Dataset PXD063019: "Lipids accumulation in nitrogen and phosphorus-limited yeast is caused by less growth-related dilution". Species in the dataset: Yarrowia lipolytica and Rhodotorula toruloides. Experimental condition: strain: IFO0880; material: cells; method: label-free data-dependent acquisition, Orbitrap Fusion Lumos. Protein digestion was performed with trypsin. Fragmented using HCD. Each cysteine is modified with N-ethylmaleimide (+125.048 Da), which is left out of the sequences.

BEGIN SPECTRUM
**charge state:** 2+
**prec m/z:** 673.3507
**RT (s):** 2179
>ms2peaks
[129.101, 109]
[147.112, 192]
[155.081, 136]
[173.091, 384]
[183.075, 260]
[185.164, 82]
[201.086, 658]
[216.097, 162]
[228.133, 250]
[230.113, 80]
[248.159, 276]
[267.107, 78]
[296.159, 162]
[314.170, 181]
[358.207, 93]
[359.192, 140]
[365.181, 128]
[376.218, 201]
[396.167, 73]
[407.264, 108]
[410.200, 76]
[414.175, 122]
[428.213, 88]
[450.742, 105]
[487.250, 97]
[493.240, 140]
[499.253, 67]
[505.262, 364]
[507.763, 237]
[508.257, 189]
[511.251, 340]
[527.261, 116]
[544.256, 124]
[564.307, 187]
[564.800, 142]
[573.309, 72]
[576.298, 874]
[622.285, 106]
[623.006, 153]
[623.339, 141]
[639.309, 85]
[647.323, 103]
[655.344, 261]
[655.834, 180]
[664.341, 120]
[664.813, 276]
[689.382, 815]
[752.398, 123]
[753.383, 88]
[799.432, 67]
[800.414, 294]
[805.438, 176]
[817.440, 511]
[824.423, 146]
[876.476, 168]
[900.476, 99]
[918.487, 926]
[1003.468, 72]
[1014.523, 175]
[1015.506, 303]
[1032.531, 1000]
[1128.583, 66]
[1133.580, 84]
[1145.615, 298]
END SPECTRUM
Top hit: EALNTQLAEQTK - 0.99
Modifications: none
Molecular formula: C56H96N16O22
Calculated monoisotopic mass: 1344.6885 Da
Matched intensity: 78%
Bonds covered: 10 of 11
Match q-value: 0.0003
Protein match: BY PROTMAP: gi|472585579|gb|EMS23130.1| nucleoprotein TPR [Rhodosporidium toruloides NP11] gi|647400737|emb|CDR46462.1| RHTO0S12e04720g1_1 [Rhodosporidium toruloides] (FGENESH: predicted gene_14.70, A0A0K3CLX6)
Protein positions: 1363-1374
Protein's organism: Rhodotorula toruloides
Fragment matches: 129.101 -> y1-H2O | 147.112 -> y1 | 173.091 -> a2 | 183.075 -> b2-H2O | 201.086 -> b2 | 216.097 -> internal NT | 228.133 -> internal LN | 230.113 -> internal TQ | 248.159 -> y2 | 296.159 -> b3-H2O | 314.170 -> b3 | 358.207 -> y3-H2O | 359.192 -> y3-NH3 | 376.218 -> y3 | 410.200 -> b4-H2O | 428.213 -> b4 | 450.742 -> y8-H2O(2+) | 487.250 -> y4-H2O | 505.262 -> y4 | 507.763 -> y9-H2O(2+) | 508.257 -> y9-NH3(2+) | 511.251 -> b5-H2O | 564.307 -> y10-H2O(2+) | 564.800 -> y10-NH3(2+) | 573.309 -> y10(2+) | 576.298 -> y5 | 639.309 -> b6-H2O | 664.341 -> p-H2O(2+) | 689.382 -> y6 | 752.398 -> b7-H2O | 753.383 -> b7-NH3 | 799.432 -> y7-H2O | 800.414 -> y7-NH3 | 817.440 -> y7 | 900.476 -> y8-H2O | 918.487 -> y8 | 1014.523 -> y9-H2O | 1015.506 -> y9-NH3 | 1032.531 -> y9 | 1128.583 -> y10-NH3 | 1145.615 -> y10